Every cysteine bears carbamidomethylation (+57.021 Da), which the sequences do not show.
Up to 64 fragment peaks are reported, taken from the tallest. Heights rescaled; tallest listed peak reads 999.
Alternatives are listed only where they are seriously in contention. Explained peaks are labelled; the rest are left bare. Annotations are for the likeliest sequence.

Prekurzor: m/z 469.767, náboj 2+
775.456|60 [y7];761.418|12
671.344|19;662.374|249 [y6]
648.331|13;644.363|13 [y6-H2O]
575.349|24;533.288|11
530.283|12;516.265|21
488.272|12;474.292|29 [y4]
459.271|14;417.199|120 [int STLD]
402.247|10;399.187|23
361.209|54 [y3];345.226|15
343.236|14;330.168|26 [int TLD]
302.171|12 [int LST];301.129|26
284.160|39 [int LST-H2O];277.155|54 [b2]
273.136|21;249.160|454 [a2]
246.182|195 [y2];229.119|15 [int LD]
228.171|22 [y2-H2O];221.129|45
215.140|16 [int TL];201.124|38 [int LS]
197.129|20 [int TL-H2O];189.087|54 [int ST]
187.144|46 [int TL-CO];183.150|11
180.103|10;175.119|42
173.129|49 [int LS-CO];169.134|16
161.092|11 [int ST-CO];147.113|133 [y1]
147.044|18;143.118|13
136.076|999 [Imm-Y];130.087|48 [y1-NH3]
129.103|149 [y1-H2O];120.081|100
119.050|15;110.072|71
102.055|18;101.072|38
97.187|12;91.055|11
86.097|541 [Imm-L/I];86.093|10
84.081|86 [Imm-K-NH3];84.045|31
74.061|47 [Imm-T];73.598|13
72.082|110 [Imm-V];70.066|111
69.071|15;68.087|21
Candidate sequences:
- YLSTLDVK (prob. 99%)
Modified residues: none; Formula: C43H71N9O14; Theoretical neutral mass: 937.5120 Da; Intensity explained: 81%; Neutral mass: 937.519 Da

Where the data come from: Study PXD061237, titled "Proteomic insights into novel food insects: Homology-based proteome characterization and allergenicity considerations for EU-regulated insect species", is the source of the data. The digestion used trypsin. The spectra were recorded on Q Exactive HF.